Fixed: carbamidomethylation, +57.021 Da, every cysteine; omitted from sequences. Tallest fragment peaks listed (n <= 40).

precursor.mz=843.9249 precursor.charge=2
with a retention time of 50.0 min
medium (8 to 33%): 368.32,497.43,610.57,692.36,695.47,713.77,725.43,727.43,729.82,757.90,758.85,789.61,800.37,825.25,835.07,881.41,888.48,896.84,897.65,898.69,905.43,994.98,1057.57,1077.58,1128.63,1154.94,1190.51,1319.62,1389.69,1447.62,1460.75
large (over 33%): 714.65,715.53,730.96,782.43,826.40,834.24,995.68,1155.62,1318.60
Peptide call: LIAAYCNVGDIEGASK[Label:13C(6)]
Confidence in the match: 0.99
Elemental formula: C66[13C]6H117N19O25S; Calculated mass: 1685.8390 Da; Error: -2.2 ppm; Matched intensity: 53%; Bond coverage: 12 of 15; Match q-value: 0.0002; Protein match: Leucine-rich PPR motif-containing protein, mitochondrial (Lrpprc, Q6PB66); Residues: 202-217; Protein's organism: Mus musculus; Precursor neutral mass: 1685.835 Da; Residues whose order the peaks leave open: G13-A14, S15-K16
Peak labels: 782.43 (y8) | 1155.62 (y11) | 1318.60 (y12) | 730.96 (y14^2+) | 995.68 (y10) | 905.43 (b8) | 1389.69 (y13) | 888.48 (b8-17) | 1447.62 (b14) | 368.32 (y4) | 881.41 (y9) | 610.57 (y6) | 497.43 (y5) | 1460.75 (y14) | 725.43 (y7) | 1190.51 (b11) | 1077.58 (b10) | 695.47 (y13^2+) | 692.36 (b6)

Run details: Sample origin: Mus musculus. Recorded for this sample: strain: TtT/GF; material: cultured cells; silac mix: vehicle (light) and SB431542 TGFβ receptor I inhibitor (heavy); fraction: fraction 4. Protease used: trypsin. MS used: LTQ Orbitrap. MS2 resolution: low (0.5 m/z tolerance).